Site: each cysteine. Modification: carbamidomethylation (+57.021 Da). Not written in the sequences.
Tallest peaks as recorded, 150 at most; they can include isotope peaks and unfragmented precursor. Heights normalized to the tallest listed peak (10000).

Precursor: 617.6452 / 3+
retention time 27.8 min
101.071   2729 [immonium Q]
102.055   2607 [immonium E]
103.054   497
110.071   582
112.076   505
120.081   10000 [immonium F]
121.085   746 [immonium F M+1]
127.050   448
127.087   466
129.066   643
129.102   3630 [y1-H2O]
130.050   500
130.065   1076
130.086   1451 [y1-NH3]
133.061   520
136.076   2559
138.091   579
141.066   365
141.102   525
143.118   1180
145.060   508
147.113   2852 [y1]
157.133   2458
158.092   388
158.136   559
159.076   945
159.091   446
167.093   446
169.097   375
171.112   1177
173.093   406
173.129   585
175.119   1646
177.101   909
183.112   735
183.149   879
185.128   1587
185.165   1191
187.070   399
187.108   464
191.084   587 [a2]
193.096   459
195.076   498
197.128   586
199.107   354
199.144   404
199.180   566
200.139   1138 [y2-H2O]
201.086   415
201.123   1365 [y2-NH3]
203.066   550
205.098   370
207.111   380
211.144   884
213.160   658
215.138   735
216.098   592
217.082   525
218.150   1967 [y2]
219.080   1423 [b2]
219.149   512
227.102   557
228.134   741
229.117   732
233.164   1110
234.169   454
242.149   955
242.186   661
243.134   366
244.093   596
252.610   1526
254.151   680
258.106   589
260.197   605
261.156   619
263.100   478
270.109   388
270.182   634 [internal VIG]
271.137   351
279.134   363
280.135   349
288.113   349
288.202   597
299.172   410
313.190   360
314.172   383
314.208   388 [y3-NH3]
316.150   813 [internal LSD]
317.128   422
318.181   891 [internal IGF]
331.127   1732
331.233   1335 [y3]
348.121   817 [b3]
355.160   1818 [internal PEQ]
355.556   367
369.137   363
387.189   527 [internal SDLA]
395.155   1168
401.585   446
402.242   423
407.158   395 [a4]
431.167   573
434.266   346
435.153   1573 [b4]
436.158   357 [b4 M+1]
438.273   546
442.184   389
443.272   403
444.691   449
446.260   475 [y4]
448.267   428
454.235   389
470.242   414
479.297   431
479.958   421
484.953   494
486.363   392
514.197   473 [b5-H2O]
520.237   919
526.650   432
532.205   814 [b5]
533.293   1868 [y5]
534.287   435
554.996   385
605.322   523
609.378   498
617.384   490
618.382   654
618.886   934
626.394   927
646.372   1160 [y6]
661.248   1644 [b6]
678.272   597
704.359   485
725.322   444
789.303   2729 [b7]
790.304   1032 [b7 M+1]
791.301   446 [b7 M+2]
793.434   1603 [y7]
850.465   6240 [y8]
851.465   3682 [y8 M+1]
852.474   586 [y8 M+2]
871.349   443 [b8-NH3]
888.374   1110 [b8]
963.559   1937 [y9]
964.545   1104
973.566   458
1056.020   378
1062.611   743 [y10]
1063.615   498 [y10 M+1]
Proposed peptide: M[Oxidation]AESPEQVIGFLSDLAK
Match probability: 0.99
PTMs: oxidation on M1; Theoretical neutral mass: 1849.9132 Da; Precursor error: +0.3 ppm; Share of listed intensity explained: 49%; Bond coverage: 15 of 16; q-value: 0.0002; Neutral mass: 1849.914 Da; Residues the ladder does not order: M1-A2

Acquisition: Proteins were cut into peptides with trypsin. Peptides were fragmented with HCD and the spectra were recorded on Q Exactive HF.